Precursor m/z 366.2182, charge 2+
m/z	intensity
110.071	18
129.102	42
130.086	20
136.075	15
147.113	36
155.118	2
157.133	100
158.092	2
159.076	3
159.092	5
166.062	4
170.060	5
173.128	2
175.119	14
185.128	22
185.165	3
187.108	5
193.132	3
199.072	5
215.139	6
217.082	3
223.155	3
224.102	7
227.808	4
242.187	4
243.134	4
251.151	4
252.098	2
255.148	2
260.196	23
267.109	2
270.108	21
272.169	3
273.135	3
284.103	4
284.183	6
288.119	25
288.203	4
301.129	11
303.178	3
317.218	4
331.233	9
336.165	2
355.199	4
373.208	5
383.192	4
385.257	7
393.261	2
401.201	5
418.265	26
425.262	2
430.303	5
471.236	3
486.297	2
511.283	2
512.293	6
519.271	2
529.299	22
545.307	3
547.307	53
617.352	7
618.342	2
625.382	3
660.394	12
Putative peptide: ALESALK - firm, 99%
Mods: none
Intensity explained: 70%
Bonds covered: 6 of 6
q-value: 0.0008
Peak assignments: 157.133 a2 | 547.307 y5 | 129.102 y1-18 | 147.113 y1 | 418.265 y4 | 288.119 internal ESA | 260.196 y2 | 185.128 b2 | 529.299 y5-18 | 270.108 internal ESA-18 | 130.086 y1-17 | 660.394 y6 | 331.233 y3 | 215.139 internal LE-28 | 401.201 b4 | 199.072 internal ES-18 | 373.208 a4 | 243.134 internal LE | 242.187 y2-18 | 383.192 b4-18 | 217.082 internal ES | 159.076 internal SA

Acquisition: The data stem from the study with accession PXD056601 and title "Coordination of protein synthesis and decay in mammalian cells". The sample analysed here came from Mus musculus. The peptides come from proteins digested with trypsin. Instrument and fragmentation method: Orbitrap Exploris 480, HCD.